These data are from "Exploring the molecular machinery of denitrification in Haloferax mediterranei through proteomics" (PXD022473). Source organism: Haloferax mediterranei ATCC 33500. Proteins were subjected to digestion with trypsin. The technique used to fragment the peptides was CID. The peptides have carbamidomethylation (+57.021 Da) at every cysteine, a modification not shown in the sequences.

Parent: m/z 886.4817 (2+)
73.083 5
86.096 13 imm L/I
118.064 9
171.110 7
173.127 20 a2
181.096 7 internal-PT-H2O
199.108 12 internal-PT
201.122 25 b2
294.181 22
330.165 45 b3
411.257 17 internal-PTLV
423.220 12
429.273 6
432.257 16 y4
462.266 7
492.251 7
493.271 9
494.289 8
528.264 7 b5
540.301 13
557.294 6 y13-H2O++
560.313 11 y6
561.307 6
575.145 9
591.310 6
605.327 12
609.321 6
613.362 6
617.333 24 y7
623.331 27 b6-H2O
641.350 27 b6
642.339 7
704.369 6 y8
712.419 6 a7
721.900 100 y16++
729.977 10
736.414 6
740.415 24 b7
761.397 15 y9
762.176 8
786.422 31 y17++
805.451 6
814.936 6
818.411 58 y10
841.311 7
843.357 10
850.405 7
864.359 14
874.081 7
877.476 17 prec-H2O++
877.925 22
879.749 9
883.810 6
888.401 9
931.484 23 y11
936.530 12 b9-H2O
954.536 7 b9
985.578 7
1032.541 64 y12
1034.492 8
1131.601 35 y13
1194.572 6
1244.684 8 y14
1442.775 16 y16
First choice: SIEPTLVTLGGSGGASGLR
Confidence: 99%
Modified residues: none
Mass error: +0.7 ppm
Explained intensity: 69%
Backbone bonds with an ion: 12 of 18